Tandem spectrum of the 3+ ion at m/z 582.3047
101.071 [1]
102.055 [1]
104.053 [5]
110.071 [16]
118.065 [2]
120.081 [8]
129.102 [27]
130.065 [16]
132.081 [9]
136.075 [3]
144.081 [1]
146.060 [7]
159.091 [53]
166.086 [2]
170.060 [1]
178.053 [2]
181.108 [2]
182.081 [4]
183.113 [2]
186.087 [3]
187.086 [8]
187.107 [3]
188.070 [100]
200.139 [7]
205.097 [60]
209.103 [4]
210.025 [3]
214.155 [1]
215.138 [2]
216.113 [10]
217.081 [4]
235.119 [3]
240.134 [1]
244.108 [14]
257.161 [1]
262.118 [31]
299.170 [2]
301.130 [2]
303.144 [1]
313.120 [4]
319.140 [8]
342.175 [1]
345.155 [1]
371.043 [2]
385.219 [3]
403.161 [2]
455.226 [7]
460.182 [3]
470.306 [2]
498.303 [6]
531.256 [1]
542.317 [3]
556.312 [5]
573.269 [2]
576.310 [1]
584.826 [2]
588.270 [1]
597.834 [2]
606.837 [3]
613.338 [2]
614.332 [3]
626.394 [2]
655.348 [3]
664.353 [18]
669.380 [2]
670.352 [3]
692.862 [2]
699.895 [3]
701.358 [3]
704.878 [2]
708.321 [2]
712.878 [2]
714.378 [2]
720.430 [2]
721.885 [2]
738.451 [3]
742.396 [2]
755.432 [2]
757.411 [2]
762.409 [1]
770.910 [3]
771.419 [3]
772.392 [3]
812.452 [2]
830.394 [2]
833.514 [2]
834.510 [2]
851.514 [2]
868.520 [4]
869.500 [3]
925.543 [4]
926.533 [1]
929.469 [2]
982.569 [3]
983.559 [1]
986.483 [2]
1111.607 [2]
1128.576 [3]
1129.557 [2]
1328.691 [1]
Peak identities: 205.097 y1, 262.118 y2, 319.140 y3, 200.139 b2, 257.161 b3, 385.219 b4, 498.303 b5, 626.394 b6, 755.432 b7, 868.520 b8, 925.543 b9, 556.312 b10++, 606.837 b11++, 664.353 b12++, 742.396 b14++, 770.910 b15++, 187.086 y1-H2O, 244.108 y2-H2O, 301.130 y3-H2O, 183.113 b2-NH3, 240.134 b3-NH3, 120.081 b3-H2O++, 597.834 b11-H2O++, 655.348 b12-H2O++, 704.878 b13-H2O++, 470.306 a5, 299.170 int GQI, 345.155 int GWT, 403.161 int WTD, 460.182 int GWTD, 101.071 imm Q, 102.055 imm E, 159.091 imm W
Candidate: AKGQIKEIGWTDVGGW, secure
Elemental formula: C80H121N21O23
Calculated mass: 1743.8944 Da
Precursor mass error: -1.2 ppm
Explained intensity: 45%
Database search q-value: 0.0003
From protein: ATP-dependent 6-phosphofructokinase, platelet type (PFKP, Q01813)
Order not fixed by the main ion series: A1-K2

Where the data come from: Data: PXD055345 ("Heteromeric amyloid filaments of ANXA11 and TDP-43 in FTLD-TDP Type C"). Taxon: Homo sapiens. Experimental condition: material: prefrontal cortex, sarkosyl-insoluble filament extract; clinical group: FTLD-TDP type C; extract: sarkosyl-insoluble, chymotrypsin digest; fraction: 1. For digestion, chymotrypsin was used. How were the spectra acquired? On Q Exactive Plus, using HCD.